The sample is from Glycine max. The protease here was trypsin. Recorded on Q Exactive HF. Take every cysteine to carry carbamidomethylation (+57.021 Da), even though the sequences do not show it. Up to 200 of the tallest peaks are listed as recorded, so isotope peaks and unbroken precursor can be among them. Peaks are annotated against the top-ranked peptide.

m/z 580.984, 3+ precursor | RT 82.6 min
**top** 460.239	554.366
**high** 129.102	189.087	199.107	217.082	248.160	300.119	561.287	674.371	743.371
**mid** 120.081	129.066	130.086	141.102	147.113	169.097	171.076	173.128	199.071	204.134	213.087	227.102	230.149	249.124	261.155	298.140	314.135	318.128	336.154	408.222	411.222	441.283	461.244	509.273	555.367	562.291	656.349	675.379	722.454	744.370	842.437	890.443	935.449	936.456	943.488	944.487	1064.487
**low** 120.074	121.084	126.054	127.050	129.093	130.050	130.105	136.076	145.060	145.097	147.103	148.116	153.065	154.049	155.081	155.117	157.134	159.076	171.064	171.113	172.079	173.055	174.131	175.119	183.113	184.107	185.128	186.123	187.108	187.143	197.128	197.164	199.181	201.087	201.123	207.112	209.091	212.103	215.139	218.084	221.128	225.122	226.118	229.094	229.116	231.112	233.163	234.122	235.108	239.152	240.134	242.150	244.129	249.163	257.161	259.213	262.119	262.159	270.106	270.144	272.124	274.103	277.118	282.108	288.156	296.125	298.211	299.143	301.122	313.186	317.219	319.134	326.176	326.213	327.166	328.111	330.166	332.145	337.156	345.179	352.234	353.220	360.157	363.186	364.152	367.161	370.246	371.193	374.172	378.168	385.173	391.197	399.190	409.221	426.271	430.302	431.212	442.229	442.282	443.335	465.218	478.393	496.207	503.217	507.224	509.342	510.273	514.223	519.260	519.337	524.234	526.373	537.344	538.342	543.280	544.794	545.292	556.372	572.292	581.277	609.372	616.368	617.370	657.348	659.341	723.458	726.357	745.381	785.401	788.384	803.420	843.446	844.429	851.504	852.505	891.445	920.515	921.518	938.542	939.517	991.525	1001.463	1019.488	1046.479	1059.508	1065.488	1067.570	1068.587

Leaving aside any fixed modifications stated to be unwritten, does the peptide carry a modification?
No modifications to list.

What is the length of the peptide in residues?
Number of residues: 16.

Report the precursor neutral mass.
1739.930 Da, calculated as (m/z − 1.00728) × 3.

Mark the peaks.
147.113 y1, 248.160 y2, 363.186 y3, 460.239 y4, 561.287 y5, 674.371 y6, 803.420 y7, 890.443 y8, 1019.488 y9, 257.161 b2, 370.246 b3, 441.283 b4, 554.366 b5, 326.213 b6^2, 722.454 b7, 851.504 b8, 1067.570 b10, 129.102 y1-H2O, 130.086 y1-NH3, 230.149 y2-H2O, 345.179 y3-H2O, 442.229 y4-H2O, 543.280 y5-H2O, 785.401 y7-H2O, 239.152 b2-H2O, 240.134 b2-NH3, 120.081 b2-H2O^2, 352.234 b3-H2O, 353.220 b3-NH3, 537.344 b5-NH3, 920.515 b9-H2O, 526.373 a5, 141.102 internal-PA-CO, 157.134 internal-LA-CO, 169.097 internal-PA, 171.113 internal-TP-CO, 185.128 internal-LA, 187.143 internal-LT-CO, 189.087 internal-ES-CO, 197.128 internal-LT-H2O, 199.071 internal-ES-H2O, 199.107 internal-TP, 201.087 internal-AE, 213.087 internal-PD, 215.139 internal-LT, 217.082 internal-ES, 242.150 internal-QL, 296.125 internal-TPD-H2O, 298.140 internal-PAE, 298.211 internal-LAL, 313.186 internal-QLA, 314.135 internal-TPD, 330.166 internal-SEL, 385.173 internal-PAES, 411.222 internal-LPAE, 426.271 internal-QLAL, 431.212 internal-SELT, 130.105 y1-H2O iso1, 148.116 y1 iso1, 218.084 internal-ES iso1, 249.163 y2 iso1, 299.143 internal-PAE iso1, 442.282 b4 iso1, 461.244 y4 iso1, 538.342 b5-NH3 iso1, 555.367 b5 iso1, 556.372 b5 iso2, 562.291 y5 iso1, 675.379 y6 iso1, 723.458 b7 iso1, 852.505 b8 iso1, 891.445 y8 iso1, 921.518 b9-H2O iso1

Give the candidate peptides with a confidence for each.
KQLALPAESELTPDTK
Conf.: 99%
Alternative assignments: -

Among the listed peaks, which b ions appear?
b2, b3, b4, b5, b6, b7, b8 and b10.